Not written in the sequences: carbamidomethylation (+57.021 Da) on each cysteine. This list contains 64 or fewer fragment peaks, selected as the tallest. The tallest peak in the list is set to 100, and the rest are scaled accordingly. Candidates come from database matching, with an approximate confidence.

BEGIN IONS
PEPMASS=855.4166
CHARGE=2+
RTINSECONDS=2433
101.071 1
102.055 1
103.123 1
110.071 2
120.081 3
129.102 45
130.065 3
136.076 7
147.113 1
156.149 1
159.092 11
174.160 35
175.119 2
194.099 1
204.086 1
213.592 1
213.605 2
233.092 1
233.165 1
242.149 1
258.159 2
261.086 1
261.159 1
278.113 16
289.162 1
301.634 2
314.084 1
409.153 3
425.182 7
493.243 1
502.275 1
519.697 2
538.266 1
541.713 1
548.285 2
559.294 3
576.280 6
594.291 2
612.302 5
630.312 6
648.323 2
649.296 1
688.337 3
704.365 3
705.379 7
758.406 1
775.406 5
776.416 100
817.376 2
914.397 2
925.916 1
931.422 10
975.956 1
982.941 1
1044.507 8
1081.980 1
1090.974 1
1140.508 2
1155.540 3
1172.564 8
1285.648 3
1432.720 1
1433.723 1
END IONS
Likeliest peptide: YNFLQINEEGNVNR
How sure: 0.99
Runners-up: none found
Mods: none; Elemental formula: C74H112N22O25; Precursor mass error: +1.0 ppm; Share of listed intensity explained: 25%; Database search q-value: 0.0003; Observed mass: 1708.819 Da
Peak assignments:
- y1, 175.119
- y2, 289.162
- y4, 502.275
- y5, 559.294
- y6, 688.337
- y7, 817.376
- y8, 931.422
- y9, 1044.507
- y10, 1172.564
- y11, 1285.648
- y12, 1432.720
- b2, 278.113
- b3, 425.182
- b4, 538.266
- y8-NH3, 914.397
- y10-NH3, 1155.540
- b2-NH3, 261.086
- b5-NH3, 649.296
- Q immonium, 101.071
- E immonium, 102.055
- F immonium, 120.081
- Y immonium, 136.076
- y12 isotope, 1433.723

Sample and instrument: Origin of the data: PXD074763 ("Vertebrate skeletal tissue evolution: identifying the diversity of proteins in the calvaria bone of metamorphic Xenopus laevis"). Sample origin: Xenopus laevis. Sample details: material: calvaria bone (frontoparietal); time: stage NF60 (metamorphic tadpole). Peptides were generated by digestion with trypsin. Precursors were fragmented using HCD; instrument: Q Exactive HF-X.